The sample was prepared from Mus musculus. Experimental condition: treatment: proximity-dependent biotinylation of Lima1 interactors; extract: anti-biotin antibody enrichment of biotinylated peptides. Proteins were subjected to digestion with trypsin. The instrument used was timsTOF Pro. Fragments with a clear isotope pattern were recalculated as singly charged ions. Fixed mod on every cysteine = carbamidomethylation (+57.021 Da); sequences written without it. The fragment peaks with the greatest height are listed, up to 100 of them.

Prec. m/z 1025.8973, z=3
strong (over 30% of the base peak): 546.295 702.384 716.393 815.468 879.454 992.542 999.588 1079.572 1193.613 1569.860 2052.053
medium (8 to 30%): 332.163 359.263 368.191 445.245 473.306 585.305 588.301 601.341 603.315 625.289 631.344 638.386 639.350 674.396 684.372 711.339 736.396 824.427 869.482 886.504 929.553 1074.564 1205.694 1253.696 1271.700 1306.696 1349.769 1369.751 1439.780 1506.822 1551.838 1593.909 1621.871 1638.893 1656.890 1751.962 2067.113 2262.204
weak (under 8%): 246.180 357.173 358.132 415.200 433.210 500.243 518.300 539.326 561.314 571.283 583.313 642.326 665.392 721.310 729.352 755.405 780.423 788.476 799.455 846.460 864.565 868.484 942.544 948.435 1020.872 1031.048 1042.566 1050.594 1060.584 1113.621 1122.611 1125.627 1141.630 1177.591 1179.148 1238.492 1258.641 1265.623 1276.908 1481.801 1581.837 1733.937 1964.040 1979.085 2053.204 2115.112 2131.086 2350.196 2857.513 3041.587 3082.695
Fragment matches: 246.18 is y2 +VK | 359.26 is y3 +L | 473.31 is y4 +N | 716.39 is y6 +NE | 879.45 is y7 +Y | 992.54 is y8 +L | 1079.57 is y9 +S | 1193.61 is y10 +N | 1306.70 is y11 +L | 1506.82 is y13 +SI | 846.46 is y15²⁺ +NA | 1074.56 is y20²⁺ | 1481.80 is y28²⁺ | 332.16 is b3 +LAM[Oxidation] | 445.25 is b4 +L | 546.30 is b5 +T | 603.32 is b6 +G | 702.38 is b7 +V | 815.47 is b8 +L | 999.59 is b10 +LA | 1113.62 is b11 +N | 1271.70 is b13 +GT | 1569.86 is b16 +LNA | 1656.89 is b17 +S | 588.30 is y10-H2O²⁺ | 780.42 is y14-H2O²⁺ | 2131.09 is y20-NH3 | 1179.15 is y22-NH3²⁺ | 585.31 is b6-H2O | 638.39 is b7-CH4SO | 684.37 is b7-H2O | 1253.70 is b13-H2O | 1551.84 is b16-H2O | 1638.89 is b17-H2O | 1751.96 is b18-H2O | 1979.09 is b20-H2O | 2067.11 is b21-NH3 | 518.30 is a5 | 357.17 is int ENL | 358.13 is int NEN | 433.21 is int AM[Oxidation]LT
Leading candidate: LAM[Oxidation]LTGVLLANGTLNASILNSLYNENLVK, 99%
Elemental formula: C136H231N35O43S
Intensity explained: 64%
Backbone bonds with an ion: 23 of 28
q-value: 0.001
Source protein: eIF5-mimic protein 2 (Bzw1, Q9CQC6)
Protein positions: 150-178
Species: Mus musculus
Precursor neutral mass: 3074.670 Da
Order not shown by the fragments: A2-M3, G12-T13, N15-A16, N24-E25, V28-K29